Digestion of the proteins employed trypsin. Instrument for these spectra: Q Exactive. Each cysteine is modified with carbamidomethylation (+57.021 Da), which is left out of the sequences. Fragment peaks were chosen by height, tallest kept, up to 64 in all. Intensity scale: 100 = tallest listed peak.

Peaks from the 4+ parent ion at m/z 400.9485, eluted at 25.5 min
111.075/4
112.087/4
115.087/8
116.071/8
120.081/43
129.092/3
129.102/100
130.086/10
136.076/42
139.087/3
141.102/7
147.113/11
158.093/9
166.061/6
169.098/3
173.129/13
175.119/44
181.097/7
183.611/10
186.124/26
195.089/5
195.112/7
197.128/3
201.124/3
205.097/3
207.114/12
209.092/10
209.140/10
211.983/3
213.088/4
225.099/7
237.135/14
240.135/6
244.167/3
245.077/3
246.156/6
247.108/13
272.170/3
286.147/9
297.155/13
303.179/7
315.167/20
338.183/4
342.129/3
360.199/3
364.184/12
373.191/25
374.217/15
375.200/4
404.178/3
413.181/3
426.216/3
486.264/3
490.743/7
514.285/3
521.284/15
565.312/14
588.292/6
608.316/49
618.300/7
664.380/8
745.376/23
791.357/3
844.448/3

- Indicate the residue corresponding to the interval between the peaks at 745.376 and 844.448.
  Measured gap 99.072 versus residue mass 99.068: a match to valine (V).

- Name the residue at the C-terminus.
  Arginine (R)

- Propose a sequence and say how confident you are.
  GKEPDETVHSFAQR (confidence 99%)

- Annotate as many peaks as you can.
  112.09 (Imm-R-NH3), 120.08 (Imm-F), 158.09 (y1-NH3), 169.10 (b2-NH3), 173.13 (internal TV-CO), 175.12 (y1), 186.12 (b2), 201.12 (internal TV), 209.14 (internal VH-CO), 213.09 (internal PD), 225.10 (internal HS), 237.14 (internal VH), 245.08 (internal DE), 297.16 (b3-H2O), 303.18 (y2), 315.17 (b3), 338.18 (internal TVH), 342.13 (internal EPD), 364.18 (y6-H2O^2), 373.19 (y6^2), 374.22 (y3), 521.28 (y4), 608.32 (y5), 745.38 (y6), 844.45 (y7)

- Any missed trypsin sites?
  Uncut after K2; total 1.

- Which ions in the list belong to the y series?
  y1, y2, y3, y4, y5, y6 and y7.